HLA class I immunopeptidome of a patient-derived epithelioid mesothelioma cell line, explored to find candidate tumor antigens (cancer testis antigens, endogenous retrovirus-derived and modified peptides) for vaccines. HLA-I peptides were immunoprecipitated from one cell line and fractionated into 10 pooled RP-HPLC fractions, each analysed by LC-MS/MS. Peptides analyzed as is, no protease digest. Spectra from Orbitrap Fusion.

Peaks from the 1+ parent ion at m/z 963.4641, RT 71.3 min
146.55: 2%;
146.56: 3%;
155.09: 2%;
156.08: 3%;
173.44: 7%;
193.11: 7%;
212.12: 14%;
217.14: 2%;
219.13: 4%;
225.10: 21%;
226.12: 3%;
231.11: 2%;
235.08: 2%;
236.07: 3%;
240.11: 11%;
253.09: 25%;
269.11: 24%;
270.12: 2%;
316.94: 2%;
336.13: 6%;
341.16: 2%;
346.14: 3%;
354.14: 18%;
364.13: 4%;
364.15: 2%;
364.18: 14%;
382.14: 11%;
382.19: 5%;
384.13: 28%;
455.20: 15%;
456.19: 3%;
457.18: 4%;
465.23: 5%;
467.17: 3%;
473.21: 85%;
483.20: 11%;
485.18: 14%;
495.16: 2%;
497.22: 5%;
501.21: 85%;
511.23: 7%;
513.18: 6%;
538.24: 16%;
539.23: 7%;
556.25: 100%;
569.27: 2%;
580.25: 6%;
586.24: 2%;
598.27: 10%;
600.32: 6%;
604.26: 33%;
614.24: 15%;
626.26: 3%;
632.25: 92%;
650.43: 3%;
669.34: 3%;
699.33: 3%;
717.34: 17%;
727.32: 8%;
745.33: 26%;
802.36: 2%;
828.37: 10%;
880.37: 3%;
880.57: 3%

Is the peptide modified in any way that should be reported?
No modifications to list.

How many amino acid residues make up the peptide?
Peptide length = 8 residues.

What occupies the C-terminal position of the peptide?
Valine, symbol V.

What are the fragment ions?
219.13 y2 +TV; 600.32 y5 +HML; 364.15 b3 +FTD; 501.21 b4 +H; 632.25 b5 +M; 745.33 b6 +L; 483.20 b4-H2O; 614.24 b5-H2O; 727.32 b6-H2O; 828.37 b7-H2O; 473.21 a4; 604.26 a5; 717.34 a6; 336.13 internal-TDH-H2O; 354.14 internal-TDH; 382.19 internal-HML; 384.13 internal-DHM; 485.18 internal-TDHM; 497.22 internal-DHML

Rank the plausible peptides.
FTDHMLTV (prob. 98%)